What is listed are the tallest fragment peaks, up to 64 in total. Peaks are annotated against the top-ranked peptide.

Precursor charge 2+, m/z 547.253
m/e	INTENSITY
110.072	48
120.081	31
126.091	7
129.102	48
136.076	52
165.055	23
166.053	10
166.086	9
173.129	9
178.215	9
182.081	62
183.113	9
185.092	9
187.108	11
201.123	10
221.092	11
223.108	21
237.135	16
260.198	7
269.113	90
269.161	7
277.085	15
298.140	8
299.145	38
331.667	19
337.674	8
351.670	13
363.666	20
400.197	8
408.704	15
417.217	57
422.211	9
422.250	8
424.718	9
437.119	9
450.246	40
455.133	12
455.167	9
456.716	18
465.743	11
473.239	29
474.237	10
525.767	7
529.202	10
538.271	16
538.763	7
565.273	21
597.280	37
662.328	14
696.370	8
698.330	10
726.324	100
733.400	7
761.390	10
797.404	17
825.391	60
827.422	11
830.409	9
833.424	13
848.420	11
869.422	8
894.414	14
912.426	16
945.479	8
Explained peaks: 726.324 -> b6, 269.113 -> y2, 182.081 -> y1, 825.391 -> b7, 136.076 -> Imm-Y, 110.072 -> Imm-H, 450.246 -> b4, 299.145 -> b5²⁺, 597.280 -> b5, 363.666 -> b6²⁺, 456.716 -> b8²⁺, 237.135 -> b2, 912.426 -> b8, 277.085 -> int. M[Oxidation]E, 894.414 -> b8-H2O, 662.328 -> b6-CH4SO, 187.108 -> int. VS, 761.390 -> b7-CH4SO, 698.330 -> a6, 422.250 -> a4
Best candidate: HVNVM[Oxidation]EVSY
P(correct): 0.99
Lower-ranked matches: none
Mods: oxidation on M5
Molecular formula: C47H72N12O16S
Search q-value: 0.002
Species: Homo sapiens
Neutral mass: 1092.491 Da
Residues whose order the peaks leave open: H1-V2, N3-V4

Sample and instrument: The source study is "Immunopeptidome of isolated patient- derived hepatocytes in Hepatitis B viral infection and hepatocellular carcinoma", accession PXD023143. Source species: Homo sapiens. Experimental condition: extract: HLA-I bound peptides (immunoprecipitation). The samples were not digested with a protease. The mass spectrometer used was Orbitrap Fusion Lumos, with HCD as the fragmentation method.